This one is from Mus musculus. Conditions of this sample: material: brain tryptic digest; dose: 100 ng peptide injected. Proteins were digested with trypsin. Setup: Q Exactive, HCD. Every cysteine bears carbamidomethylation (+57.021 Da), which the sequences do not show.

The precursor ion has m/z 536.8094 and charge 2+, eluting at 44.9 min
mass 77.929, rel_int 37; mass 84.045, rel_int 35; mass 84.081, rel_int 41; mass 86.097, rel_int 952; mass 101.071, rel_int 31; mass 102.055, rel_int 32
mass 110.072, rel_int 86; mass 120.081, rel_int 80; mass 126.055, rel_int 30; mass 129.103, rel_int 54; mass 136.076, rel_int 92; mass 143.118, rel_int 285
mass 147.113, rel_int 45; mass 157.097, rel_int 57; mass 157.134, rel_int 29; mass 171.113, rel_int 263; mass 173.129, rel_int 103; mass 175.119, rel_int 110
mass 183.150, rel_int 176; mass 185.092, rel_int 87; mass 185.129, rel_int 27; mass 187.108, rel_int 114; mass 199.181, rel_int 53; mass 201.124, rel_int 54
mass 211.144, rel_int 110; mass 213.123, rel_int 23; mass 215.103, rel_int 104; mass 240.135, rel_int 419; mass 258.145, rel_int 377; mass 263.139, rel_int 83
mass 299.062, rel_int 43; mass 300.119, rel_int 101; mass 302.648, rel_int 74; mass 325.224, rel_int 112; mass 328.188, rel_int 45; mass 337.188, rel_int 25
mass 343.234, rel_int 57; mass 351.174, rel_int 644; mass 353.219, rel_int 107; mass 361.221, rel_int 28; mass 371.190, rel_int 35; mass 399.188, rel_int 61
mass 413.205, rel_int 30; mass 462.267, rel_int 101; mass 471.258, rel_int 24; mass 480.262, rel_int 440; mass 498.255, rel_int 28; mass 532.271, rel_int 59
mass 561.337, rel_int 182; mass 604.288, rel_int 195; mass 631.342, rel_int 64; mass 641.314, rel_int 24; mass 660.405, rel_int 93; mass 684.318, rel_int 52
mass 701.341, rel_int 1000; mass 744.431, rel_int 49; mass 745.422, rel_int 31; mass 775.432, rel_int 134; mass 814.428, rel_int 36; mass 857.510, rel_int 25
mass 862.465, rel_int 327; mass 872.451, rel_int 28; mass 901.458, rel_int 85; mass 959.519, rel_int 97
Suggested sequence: LPSDVVTSVR
Chance of being right: 99%
Mods: none; Monoisotopic mass: 1071.5924 Da; Mass error: +11.0 ppm; Intensity explained: 36%; Source protein: Ornithine aminotransferase, mitochondrial (Oat, P29758); Organism: Mus musculus; Measured neutral mass: 1071.604 Da; Order not shown by the fragments: S8-V9
Marked peaks:
  175.119 y1 +R
  361.221 y3 +SV
  462.267 y4 +T
  561.337 y5 +V
  660.405 y6 +V
  775.432 y7 +D
  862.465 y8 +S
  959.519 y9 +P
  480.262 y9++
  211.144 b2 +LP
  413.205 b4 +SD
  471.258 y9-H2O++
  183.150 a2
  300.119 internal PSD
  399.188 internal PSDV
  498.255 internal PSDVV
  86.097 Imm-L/I
Likely co-fragmented peptide: GLSLPPACTR, 2+, precursor 536.29. Ions: b2 171.113, b3 258.145, y5 604.288, y6 701.341, y7 814.428, y8 901.458